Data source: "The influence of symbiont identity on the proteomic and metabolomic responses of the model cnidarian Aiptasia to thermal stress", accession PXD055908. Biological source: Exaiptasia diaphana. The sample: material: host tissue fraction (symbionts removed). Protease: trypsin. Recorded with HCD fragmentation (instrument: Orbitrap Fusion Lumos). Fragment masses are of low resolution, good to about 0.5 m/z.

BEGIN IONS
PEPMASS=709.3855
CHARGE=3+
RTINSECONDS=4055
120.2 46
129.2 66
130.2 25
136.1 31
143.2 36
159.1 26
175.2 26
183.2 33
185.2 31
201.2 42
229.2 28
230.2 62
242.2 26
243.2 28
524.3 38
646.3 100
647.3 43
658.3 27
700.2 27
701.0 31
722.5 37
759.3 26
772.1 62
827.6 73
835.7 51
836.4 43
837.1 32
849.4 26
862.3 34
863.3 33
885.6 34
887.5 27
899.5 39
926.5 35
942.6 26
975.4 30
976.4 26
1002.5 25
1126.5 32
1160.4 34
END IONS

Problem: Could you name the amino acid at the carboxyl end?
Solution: Residue: arginine (R).

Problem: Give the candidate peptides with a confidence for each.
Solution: GANNVQVEAQLDKIPVFQR
Match confidence: confident

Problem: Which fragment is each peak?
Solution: {"175.2": "y1", "646.3": "y5", "759.3": "y6", "887.5": "y7", "1002.5": "y8", "658.3": "y11^2+", "722.5": "y12^2+", "772.1": "y13^2+", "835.7": "y14^2+", "885.6": "y15^2+", "942.6": "y16^2+", "129.2": "b2", "243.2": "b3", "120.2": "imm F", "647.3": "y5 13C"}

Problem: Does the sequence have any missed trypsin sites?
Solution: The count is 1, after K13.